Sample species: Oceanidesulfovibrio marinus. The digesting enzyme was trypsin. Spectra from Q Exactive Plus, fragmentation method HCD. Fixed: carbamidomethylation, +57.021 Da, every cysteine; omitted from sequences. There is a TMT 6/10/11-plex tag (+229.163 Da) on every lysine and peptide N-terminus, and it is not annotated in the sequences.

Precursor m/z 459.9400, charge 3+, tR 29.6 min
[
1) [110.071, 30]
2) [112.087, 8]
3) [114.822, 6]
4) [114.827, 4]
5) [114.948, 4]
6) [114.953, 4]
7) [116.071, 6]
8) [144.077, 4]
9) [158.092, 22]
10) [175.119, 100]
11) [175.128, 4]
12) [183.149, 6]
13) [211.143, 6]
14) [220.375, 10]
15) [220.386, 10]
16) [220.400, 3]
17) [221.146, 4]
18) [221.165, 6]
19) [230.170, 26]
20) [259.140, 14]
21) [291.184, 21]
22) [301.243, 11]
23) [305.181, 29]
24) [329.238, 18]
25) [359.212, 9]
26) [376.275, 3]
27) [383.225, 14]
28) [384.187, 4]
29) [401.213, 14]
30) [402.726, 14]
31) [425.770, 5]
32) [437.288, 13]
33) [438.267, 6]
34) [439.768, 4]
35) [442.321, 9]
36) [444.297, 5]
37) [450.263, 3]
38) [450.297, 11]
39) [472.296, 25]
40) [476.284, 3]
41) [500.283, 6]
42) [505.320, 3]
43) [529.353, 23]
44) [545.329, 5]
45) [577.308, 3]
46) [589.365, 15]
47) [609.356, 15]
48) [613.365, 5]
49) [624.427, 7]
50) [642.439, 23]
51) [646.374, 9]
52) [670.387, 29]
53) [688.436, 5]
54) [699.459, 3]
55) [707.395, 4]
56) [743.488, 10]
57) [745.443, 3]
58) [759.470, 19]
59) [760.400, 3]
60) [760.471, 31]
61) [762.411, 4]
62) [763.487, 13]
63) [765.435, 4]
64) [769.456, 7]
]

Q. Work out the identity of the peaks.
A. y1 (175.119), y3 (401.213), y4 (500.283), y5 (613.365), y6 (670.387), y7 (769.456), b1 (359.212), b2 (472.296), b3 (609.356), b3(2+) (305.181), b5(2+) (383.225), b6(2+) (439.768), y1-NH3 (158.092), y3-NH3 (384.187), a2 (444.297), imm(H) (110.071), imm(R-NH3) (112.087), tag ion (230.170)

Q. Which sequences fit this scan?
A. {"EIHVGLVPER": "almost certain, 99%"}

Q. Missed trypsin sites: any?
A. None were missed.